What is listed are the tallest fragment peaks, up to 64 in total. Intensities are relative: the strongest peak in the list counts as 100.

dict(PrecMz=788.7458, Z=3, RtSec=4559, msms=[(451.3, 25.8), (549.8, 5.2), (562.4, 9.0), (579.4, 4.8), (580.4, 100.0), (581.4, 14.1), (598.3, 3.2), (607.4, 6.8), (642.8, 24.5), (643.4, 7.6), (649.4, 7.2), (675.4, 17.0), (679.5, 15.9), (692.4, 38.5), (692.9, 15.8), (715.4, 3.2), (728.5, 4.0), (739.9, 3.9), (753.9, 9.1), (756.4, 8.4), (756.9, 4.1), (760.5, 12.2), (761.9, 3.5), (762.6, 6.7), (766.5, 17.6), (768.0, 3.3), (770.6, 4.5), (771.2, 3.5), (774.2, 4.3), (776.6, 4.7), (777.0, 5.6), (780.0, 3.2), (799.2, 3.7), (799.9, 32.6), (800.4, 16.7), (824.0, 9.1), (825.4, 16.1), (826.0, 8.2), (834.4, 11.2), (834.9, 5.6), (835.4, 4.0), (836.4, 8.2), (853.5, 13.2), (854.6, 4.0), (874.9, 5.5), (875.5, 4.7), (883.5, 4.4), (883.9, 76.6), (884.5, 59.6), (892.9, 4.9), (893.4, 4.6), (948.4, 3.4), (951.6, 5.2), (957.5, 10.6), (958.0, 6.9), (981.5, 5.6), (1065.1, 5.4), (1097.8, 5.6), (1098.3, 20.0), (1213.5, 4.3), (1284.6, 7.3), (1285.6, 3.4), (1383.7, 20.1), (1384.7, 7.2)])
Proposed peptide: (+304.21)-SM(+15.99)SPIDFDAVQSSVEK(+304.21) (high)
Backbone bonds with an ion: 10 of 15
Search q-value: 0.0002
From protein: Pyruvate dehydrogenase E1 component beta subunit (KY5_4134, A0A291QC07)
Position in protein: 239-254
Organism: Streptomyces formicae
Measured neutral mass: 2363.216 Da
Peak labels: 451.3 [y1]; 562.4 [y2-H2O]; 580.4 [y2]; 581.4 [y2 M+1]; 607.4 [b8++]; 642.8 [b9++]; 679.5 [y3]; 692.4 [b10++]; 766.5 [y4]; 799.9 [b12++]; 834.4 [b13-H2O++]; 836.4 [b5]; 853.5 [y5]; 854.6 [y5 M+1]; 883.9 [b14-H2O++]; 948.4 [b15-H2O++]; 951.6 [b6]; 957.5 [b15++]; 981.5 [y6]; 1213.5 [b8]; 1284.6 [b9]; 1285.6 [b9 M+1]; 1383.7 [b10]; 1384.7 [b10 M+1]

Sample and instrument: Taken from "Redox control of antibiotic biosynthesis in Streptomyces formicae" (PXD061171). The sample is from Streptomyces formicae. The sample: material: whole-cell biomass; medium: SFM agar; time: 5 days growth. Enzyme: trypsin. Note that the data were acquired on Orbitrap Eclipse with CID fragmentation. Fragments were measured at unit resolution, so match them within 0.5 m/z.